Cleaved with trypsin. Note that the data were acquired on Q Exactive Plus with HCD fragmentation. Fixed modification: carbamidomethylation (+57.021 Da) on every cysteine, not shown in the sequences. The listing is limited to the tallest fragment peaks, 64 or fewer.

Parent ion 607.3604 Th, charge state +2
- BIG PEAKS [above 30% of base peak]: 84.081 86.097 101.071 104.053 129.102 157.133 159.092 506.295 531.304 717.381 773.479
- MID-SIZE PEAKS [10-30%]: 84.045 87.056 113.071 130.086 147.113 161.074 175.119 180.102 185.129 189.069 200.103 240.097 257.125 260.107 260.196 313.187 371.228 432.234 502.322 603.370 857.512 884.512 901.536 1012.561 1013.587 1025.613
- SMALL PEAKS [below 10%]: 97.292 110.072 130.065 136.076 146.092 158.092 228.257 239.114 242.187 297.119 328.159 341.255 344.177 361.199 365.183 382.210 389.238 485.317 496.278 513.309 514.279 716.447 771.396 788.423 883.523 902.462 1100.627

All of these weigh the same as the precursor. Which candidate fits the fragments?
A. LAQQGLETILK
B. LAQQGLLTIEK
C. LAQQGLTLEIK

Choose C, LAQQGLTLEIK. The number of matched b and y ions is 9 for A, 9 for B and 11 for C.

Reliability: near certain, 99%
Peaks accounted for: imm. E-H2O 84.045, imm. K-NH3 84.081, imm. L/I 86.097, imm. Q 101.071, y1-H2O 129.102, y1-NH3 130.086, y1 147.113, a2 157.133, b2 185.129, y2 260.196, b3 313.187, int(AQQ) 328.159, y3-H2O 371.228, y3 389.238, y4 502.322, y9-H2O++ 506.295, y5 603.370, y6 716.447, y7 773.479, y8-H2O 883.523, y8-NH3 884.512, y8 901.536, y9-NH3 1012.561, y10 1100.627
Another precursor seems to contribute: KIVSDGNGM(ox)NAWVAWR, 3+, precursor 607.30. Ions: y1 175.119, b2 242.187, b3 341.255, y2 361.199, y3 432.234, y4 531.304, y5 717.381, b8 771.396, y6 788.423, y7 902.462